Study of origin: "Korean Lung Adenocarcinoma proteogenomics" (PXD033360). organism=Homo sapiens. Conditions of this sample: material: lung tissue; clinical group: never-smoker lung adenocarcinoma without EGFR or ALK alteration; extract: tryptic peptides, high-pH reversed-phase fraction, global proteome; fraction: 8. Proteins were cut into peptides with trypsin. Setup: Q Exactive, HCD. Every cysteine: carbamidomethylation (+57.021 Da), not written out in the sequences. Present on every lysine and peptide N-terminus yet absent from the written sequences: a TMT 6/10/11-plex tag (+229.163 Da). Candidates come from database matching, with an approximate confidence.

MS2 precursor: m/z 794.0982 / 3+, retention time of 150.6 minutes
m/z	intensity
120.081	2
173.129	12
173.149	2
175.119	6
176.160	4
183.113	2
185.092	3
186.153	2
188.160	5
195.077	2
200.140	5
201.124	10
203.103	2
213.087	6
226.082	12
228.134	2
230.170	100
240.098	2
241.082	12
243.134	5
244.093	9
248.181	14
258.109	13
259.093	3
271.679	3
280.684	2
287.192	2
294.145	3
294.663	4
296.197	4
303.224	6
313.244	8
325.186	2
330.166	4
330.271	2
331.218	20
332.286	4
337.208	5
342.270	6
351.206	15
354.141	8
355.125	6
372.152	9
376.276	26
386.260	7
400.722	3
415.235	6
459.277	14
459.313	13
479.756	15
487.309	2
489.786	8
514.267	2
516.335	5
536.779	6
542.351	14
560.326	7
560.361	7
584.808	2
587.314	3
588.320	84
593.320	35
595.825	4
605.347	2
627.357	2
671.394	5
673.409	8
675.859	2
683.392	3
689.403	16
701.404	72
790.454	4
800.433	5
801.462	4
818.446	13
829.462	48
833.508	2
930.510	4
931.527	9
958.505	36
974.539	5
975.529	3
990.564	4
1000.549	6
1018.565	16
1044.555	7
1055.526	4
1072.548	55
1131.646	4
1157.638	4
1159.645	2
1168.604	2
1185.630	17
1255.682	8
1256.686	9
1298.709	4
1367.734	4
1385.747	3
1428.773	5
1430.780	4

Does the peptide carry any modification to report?
Reportable modification: yes; oxidation on M15.

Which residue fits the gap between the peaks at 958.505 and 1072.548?
The two peaks differ by 114.043; this matches asparagine (N), residue mass 114.043.

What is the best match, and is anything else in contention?
TQEIQENLLSLEETM(+15.99)K - 0.90

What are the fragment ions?
173.129 LS-CO internal, 183.113 LS-H2O internal, 200.140 NL-CO internal, 201.124 LS internal, 226.082 EN-H2O internal, 228.134 NL internal, 230.170 whole tag, 240.098 QE-H2O internal, 241.082 EE-H2O internal, 243.134 EI internal, 244.093 EN internal, 258.109 QE internal, 259.093 EE internal, 303.224 a1, 330.166 SLE internal, 331.218 b1, 354.141 QEN-H2O internal, 372.152 QEN internal, 376.276 y1, 459.277 b2, 459.313 y2-CH4SO, 560.326 a3, 560.361 y3-CH4SO, 588.320 b3, 673.409 a4, 683.392 b4-H2O, 689.403 y4-CH4SO, 701.404 b4, 801.462 a5, 818.446 y5-CH4SO, 829.462 b5, 930.510 a6, 931.527 y6-CH4SO, 958.505 b6, 1018.565 y7-CH4SO, 1044.555 a7, 1055.526 b7-NH3, 1072.548 b7, 1131.646 y8-CH4SO, 1157.638 a8, 1168.604 b8-NH3, 1185.630 b8, 1298.709 b9, 1367.734 b10-H2O, 1385.747 b10

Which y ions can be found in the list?
y1.

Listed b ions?
b1, b2, b3, b4, b5, b6, b7, b8, b9 and b10.